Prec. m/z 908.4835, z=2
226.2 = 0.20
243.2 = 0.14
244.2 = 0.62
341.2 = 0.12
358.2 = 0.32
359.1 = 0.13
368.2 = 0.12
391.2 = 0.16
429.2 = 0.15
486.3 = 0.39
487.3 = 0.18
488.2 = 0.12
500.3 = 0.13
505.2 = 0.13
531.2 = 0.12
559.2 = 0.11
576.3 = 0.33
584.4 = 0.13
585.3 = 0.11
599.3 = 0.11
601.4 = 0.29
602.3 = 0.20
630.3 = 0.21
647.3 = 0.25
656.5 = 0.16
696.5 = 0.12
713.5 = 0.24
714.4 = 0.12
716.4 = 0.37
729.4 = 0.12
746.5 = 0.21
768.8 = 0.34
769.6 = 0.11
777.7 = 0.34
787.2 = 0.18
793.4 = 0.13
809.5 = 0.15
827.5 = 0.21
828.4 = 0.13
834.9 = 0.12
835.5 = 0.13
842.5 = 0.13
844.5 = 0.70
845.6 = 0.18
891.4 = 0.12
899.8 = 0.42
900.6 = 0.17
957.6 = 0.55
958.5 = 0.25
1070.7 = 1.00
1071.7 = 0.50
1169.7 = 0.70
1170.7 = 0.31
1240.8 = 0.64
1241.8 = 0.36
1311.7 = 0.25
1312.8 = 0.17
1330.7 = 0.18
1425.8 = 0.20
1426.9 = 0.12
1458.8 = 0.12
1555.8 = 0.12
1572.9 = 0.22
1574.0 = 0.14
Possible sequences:
1) FDQNAAVLIKDDKNPK (near certain, 99%)
Chemical formula: C80H130N22O26 | Theoretical neutral mass: 1814.9527 Da | Precursor mass error: -0.1 ppm | Bonds covered: 14 of 15 | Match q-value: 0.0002 | Neutral mass: 1814.952 Da | Order not fixed by the main ion series: P15-K16
Peak assignments: y2-H2O at 226.2, y2 at 244.2, y3-NH3 at 341.2, y3 at 358.2, b3 at 391.2, y4 at 486.3, b4 at 505.2, b5-NH3 at 559.2, b5 at 576.3, y5-NH3 at 584.4, y5 at 601.4, b6-NH3 at 630.3, b6 at 647.3, y12²⁺ at 656.5, y13²⁺ at 713.5, y6 at 716.4, b7-NH3 at 729.4, b7 at 746.5, y14²⁺ at 777.7, b14²⁺ at 787.2, y7-NH3 at 827.5, y7-NH3 M+1 at 828.4, y15²⁺ at 834.9, b8-NH3 at 842.5, y7 at 844.5, y7 M+1 at 845.6, precursor-H2O²⁺ at 899.8, y8 at 957.6, y8 M+1 at 958.5, y9 at 1070.7, y9 M+1 at 1071.7, y10 at 1169.7, y10 M+1 at 1170.7, y11 at 1240.8, y11 M+1 at 1241.8, y12 at 1311.7, y12 M+1 at 1312.8, b12 at 1330.7, y13 at 1425.8, y13 M+1 at 1426.9, b13 at 1458.8, b14-NH3 at 1555.8, b14 at 1572.9, b14 M+1 at 1574.0

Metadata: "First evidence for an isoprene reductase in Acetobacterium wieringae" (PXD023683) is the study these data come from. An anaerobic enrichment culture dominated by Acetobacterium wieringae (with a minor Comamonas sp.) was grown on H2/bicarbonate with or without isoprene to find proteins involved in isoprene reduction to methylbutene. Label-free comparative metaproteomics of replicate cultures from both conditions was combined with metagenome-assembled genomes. Experimental condition: organism: enrichment culture (Acetobacterium wieringae and Comamonas sp.); material: cells; medium: H2/bicarbonate minimal medium; treatment: no isoprene; time: 10 days. Protein cleavage by trypsin. Fragmentation was carried out by HCD, with Orbitrap Fusion Lumos as the instrument. Fragments were measured at unit resolution, so match them within 0.5 m/z.